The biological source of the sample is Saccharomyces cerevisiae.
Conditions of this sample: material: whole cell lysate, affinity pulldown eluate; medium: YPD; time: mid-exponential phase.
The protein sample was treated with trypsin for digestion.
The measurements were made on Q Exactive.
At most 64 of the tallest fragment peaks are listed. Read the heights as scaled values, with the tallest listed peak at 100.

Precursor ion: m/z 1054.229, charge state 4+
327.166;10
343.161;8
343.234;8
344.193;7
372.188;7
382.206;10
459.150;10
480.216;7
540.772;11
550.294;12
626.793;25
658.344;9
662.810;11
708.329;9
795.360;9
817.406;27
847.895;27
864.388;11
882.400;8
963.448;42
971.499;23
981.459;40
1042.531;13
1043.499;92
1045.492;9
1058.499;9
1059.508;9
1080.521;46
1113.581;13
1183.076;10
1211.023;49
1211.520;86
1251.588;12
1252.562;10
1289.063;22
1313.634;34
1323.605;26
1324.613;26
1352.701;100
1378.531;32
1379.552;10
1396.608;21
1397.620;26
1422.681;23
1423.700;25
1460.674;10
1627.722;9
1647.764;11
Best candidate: NDIHDLSSVVGDAVSQGVPDMDGQTTDSSKDPEPNSEDKK 0.90
Matched intensity: 62% | Cleavages seen: 16 of 39 | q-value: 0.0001
Assigned peaks:
ion	m/z
y(9)	1043.499
y(22)²⁺ M+1	1211.520
y(22)²⁺	1211.023
b(10)	1080.521
b(9)-H2O	963.448
b(9)	981.459
b(17)²⁺	847.895
y(7)	817.406
b(13) M+1	1324.613
b(13)	1323.605
b(12)²⁺	626.793
b(14)	1422.681
y(24)²⁺	1289.063
y(26)²⁺	1396.608
b(10)²⁺	540.772
b(8)-H2O	864.388
b(12)	1252.562
y(13)	1460.674
int(PDMD)	459.150
int(QGVP)	382.206
b(7)	795.360
b(6)	708.329
b(3)	343.161
b(8)	882.400
int(VSQG)	372.188
b(4)	480.216